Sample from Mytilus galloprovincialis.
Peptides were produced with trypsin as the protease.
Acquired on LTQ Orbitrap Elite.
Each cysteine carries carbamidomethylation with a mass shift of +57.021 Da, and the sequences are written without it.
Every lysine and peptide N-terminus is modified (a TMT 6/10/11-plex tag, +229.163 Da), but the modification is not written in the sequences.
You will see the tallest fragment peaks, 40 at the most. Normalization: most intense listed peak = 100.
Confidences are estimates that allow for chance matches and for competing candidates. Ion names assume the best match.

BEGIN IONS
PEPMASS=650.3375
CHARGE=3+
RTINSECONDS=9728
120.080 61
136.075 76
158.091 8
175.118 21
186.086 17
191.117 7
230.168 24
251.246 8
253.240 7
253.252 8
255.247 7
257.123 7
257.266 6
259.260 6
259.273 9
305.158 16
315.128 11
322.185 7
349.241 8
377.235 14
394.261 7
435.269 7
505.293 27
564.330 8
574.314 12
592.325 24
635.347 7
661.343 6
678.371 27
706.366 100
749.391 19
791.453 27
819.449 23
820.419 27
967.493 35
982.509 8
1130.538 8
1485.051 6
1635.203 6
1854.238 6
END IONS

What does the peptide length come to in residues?
Peptide length = 14 residues.

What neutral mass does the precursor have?
1947.991 Da, the result of (m/z minus 1.00728) times 3.

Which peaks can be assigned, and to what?
175.12  y1+
322.19  y2+
435.27  y3+
635.35  y5+
749.39  y6+
820.42  y7+
967.49  y8+
377.24  b1+
505.29  b2+
592.33  b3+
706.37  b4+
819.45  b5+
982.51  b6+
158.09  y1-NH3+
305.16  y2-NH3+
574.31  b3-H2O+
349.24  a1+
564.33  a3+
678.37  a4+
791.45  a5+
186.09  AN internal
257.12  ANA internal
315.13  NAE internal
120.08  imm F
136.08  imm Y
230.17  tag ion

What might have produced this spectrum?
FQSNLYFANAEIFR
Posterior probability: 0.99

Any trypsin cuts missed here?
None present.

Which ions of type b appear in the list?
b1, b2, b3, b4, b5 and b6.

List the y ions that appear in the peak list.
y1, y2, y3, y5, y6, y7 and y8.

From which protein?
Solute carrier family 26, member 5 (MGAL_10B073175, A0A8B6BRP8), residues 578 to 591.